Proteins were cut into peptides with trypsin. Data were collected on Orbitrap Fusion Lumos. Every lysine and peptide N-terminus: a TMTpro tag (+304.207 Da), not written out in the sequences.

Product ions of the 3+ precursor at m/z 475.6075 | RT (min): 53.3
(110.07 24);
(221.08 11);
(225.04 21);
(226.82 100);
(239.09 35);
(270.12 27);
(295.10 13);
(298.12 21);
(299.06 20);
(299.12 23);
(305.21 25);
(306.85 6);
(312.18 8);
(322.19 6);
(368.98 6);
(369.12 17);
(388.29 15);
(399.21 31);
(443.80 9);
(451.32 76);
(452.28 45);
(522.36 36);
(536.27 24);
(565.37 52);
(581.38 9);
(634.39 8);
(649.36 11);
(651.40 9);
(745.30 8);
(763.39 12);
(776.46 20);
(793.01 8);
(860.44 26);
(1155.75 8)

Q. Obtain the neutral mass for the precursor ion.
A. That works out to 1423.801 Da: (m/z − 1.00728) × 3.

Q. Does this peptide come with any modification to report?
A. No reportable modification.

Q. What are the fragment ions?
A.
| m/z | ion |
|---|---|
| 312.18 | y2+ +HR |
| 399.21 | y3+ +S |
| 536.27 | y4+ +H |
| 649.36 | y5+ +L |
| 763.39 | y6+ +N |
| 860.44 | y7+ +P |
| 452.28 | b1+ +F |
| 565.37 | b2+ +L |
| 776.46 | b4+ +PN |
| 110.07 | imm. H |
| 305.21 | intact tag |

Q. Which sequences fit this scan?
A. FLPNLHSHR
Confidence in the match: very high, 99%
Not ruled out: none found

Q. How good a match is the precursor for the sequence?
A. Computed m/z 475.6076, giving -0.2 ppm error.

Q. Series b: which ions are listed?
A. b1, b2 and b4.

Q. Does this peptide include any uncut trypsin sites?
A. Zero.